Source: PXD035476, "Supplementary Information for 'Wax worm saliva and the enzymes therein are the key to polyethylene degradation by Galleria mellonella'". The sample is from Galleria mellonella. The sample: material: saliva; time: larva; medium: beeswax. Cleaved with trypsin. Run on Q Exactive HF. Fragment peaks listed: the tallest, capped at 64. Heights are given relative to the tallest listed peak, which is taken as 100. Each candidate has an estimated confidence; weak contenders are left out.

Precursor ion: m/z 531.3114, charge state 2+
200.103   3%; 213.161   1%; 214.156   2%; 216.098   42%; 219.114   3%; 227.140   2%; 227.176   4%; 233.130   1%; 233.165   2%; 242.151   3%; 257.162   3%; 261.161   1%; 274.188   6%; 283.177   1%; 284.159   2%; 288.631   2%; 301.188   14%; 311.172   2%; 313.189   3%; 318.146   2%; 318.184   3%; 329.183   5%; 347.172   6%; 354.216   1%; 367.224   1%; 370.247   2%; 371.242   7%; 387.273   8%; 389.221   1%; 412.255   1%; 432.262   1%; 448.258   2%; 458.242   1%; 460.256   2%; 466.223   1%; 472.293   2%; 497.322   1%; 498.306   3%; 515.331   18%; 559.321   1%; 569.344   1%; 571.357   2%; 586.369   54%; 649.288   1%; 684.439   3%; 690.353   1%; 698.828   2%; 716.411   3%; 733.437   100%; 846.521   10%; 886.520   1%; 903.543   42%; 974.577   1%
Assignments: [(200.103, "internal AQ"), (213.161, "internal LV"), (214.156, "internal QL-CO"), (216.098, "b3"), (219.114, "internal FA"), (233.165, "internal LF-CO"), (242.151, "internal QL"), (257.162, "y2-NH3"), (261.161, "internal LF"), (274.188, "y2"), (301.188, "a4"), (311.172, "b4-H2O"), (313.189, "internal AQL"), (318.184, "internal GLF"), (329.183, "b4"), (347.172, "internal FAQ"), (367.224, "y6 2+"), (370.247, "y3-NH3"), (387.273, "y3"), (389.221, "internal AGLF"), (412.255, "internal AQLV"), (458.242, "b5-H2O"), (460.256, "internal LFAQ"), (497.322, "y4-H2O"), (498.306, "y4-NH3"), (515.331, "y4"), (569.344, "y5-NH3"), (586.369, "y5"), (716.411, "y6-NH3"), (733.437, "y6"), (846.521, "y7"), (886.520, "y8-NH3"), (903.543, "y8"), (974.577, "y9")]
Assignment: SAGLFAQLVR, 99%
Modifications: none
Calculated mass: 1060.6029 Da
Bonds covered: 8 of 9
Measured neutral mass: 1060.608 Da